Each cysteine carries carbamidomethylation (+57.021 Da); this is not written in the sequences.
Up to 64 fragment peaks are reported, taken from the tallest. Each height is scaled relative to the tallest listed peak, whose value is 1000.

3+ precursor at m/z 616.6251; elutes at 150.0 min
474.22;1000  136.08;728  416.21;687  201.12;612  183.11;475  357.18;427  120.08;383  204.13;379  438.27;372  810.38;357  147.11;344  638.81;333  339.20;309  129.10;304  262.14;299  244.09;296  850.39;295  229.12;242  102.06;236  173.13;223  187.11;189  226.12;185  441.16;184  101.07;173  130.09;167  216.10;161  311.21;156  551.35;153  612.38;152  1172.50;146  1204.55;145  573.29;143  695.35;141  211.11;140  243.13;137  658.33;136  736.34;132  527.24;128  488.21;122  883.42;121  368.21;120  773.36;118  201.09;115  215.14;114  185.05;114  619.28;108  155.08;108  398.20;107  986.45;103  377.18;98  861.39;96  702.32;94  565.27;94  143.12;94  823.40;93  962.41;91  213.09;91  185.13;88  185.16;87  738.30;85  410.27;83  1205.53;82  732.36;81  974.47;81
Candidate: EVDDLFREADIEPN(deam)GK (confident, 99%)
Mods: deamidation on N14
Theoretical neutral mass: 1846.8585 Da
Precursor mass error: -2.7 ppm
Protein match: Calmodulin-like protein 4 (CALML4, Q96GE6)
Location: 164-179
Identified fragments: [(102.06, "a1"), (120.08, "immonium F"), (129.10, "y1-H2O"), (130.09, "y1-NH3"), (147.11, "y1"), (187.11, "y2-NH3"), (201.12, "a2"), (204.13, "y2"), (211.11, "b2-H2O"), (229.12, "b2"), (398.20, "y4-H2O"), (416.21, "y4"), (441.16, "b4-H2O"), (527.24, "y5-H2O"), (565.27, "y10^2"), (638.81, "y11^2"), (658.33, "y6"), (695.35, "y12^2"), (773.36, "y7"), (810.38, "y14^2"), (986.45, "b8-H2O"), (1172.50, "b10-H2O")]
Probable co-eluting peptide: PGAIVIDCGINYVPDDK (3+, m/z 615.97): b2 155.08, b3 226.12, y2 262.14, b4 339.20, b5 438.27, y4 474.22, b6 551.35, y6 736.34, y7 850.39

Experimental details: The analysed material came from Homo sapiens. Experimental condition: material: colorectal tissue, microdissected cells (FFPE); clinical group: normal mucosa. The proteins were cleaved with trypsin. The method of fragmentation was HCD.